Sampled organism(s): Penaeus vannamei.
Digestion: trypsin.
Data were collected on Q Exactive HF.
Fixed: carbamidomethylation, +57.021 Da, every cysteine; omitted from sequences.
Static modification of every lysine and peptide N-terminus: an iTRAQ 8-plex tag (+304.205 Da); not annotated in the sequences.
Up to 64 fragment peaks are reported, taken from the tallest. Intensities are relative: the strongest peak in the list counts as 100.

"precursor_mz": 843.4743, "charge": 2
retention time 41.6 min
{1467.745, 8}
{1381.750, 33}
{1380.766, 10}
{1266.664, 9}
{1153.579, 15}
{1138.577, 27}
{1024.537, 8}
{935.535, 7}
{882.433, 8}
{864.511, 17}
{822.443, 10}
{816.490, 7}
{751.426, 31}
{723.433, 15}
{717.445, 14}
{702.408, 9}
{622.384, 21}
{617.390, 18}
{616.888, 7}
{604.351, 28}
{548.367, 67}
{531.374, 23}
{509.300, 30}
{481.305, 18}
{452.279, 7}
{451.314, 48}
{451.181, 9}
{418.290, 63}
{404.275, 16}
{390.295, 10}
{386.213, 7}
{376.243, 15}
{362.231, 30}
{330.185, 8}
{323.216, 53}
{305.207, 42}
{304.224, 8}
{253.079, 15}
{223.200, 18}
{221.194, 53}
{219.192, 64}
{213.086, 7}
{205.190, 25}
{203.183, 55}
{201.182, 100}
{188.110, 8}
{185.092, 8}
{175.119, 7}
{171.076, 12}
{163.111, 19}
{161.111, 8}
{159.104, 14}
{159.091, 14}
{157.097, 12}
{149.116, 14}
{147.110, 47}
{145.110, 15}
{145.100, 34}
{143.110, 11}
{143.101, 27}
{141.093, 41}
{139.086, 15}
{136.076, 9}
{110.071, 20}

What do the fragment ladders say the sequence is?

The precursor is at m/z 843.4743, its charge is 2+, and its neutral mass is 1684.934 Da.

In the y series, reading runs from the C-terminus and begins at water plus a proton (19.018):
y1 451.314: +432.296 = K(+304.21)
y2 548.367: +97.053 = P
y4 822.443: +274.076 = a gap that may be C(+57.02) + N (this step gives no order)
y5 935.535: +113.092 = L/I
How far from the last y ion to MH+? 750.41 = unidentified residues

b ladder (N-terminus first), start = proton (1.007):
b1 362.231: +361.224 = G with the terminal +304.21
b2 509.300: +147.069 = F
b3 622.384: +113.084 = L/I
b4 751.426: +129.042 = E
b5 864.511: +113.085 = L/I
b6 1024.537: +160.026 = C(+57.02)
b7 1138.577: +114.040 = N
Last b ion to MH+ minus water: 529.35 = a gap that may be K(+304.21) + P (this step gives no order)

Matched peptide: GFLELCNPK. Calculated mass: 1684.943 Da. The masses do not tell L from I, so that choice is not read from the ladders.

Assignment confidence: high
Fragment matches:
- 362.231: b1
- 451.314: y1
- 481.305: a2
- 509.300: b2
- 548.367: y2
- 622.384: b3
- 723.433: a4
- 751.426: b4
- 822.443: y4
- 864.511: b5
- 935.535: y5
- 1024.537: b6
- 1138.577: b7